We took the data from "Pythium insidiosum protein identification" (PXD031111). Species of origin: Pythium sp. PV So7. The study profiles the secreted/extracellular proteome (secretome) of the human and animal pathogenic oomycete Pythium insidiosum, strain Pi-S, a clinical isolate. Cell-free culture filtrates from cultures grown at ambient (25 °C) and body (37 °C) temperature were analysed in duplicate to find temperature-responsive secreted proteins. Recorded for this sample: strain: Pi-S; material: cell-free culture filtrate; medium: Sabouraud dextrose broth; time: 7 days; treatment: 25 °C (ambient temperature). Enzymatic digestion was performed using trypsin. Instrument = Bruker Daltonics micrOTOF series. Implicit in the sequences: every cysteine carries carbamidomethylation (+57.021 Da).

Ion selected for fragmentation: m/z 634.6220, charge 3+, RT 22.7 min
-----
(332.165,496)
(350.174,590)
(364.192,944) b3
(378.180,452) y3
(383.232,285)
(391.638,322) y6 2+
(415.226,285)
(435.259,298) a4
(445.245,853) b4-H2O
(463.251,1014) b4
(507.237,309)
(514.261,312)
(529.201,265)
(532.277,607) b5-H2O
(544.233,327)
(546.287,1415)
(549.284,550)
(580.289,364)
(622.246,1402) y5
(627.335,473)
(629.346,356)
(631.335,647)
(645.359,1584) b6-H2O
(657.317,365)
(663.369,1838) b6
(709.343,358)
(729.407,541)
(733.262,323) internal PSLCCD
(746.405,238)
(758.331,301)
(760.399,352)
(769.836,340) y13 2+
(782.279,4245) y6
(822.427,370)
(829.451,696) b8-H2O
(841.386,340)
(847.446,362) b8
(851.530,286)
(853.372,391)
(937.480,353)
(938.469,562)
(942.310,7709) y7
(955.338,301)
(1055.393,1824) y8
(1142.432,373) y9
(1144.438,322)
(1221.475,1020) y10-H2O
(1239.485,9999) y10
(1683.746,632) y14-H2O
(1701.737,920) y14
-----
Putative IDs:
1. TVYVSLPSLCCDECAK, probability 0.99
Modified residues: only the fixed ones
Monoisotopic mass: 1900.8369 Da
Precursor error: +3.8 ppm
Intensity explained: 76%
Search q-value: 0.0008
From protein: Apple domain-containing protein (P43SY_011632, A0AAD5L558)
Residues: 218-233
Measured neutral mass: 1900.844 Da
Residues the ladder does not order: T1-V2, S5-L6, D12-E13, C14-K16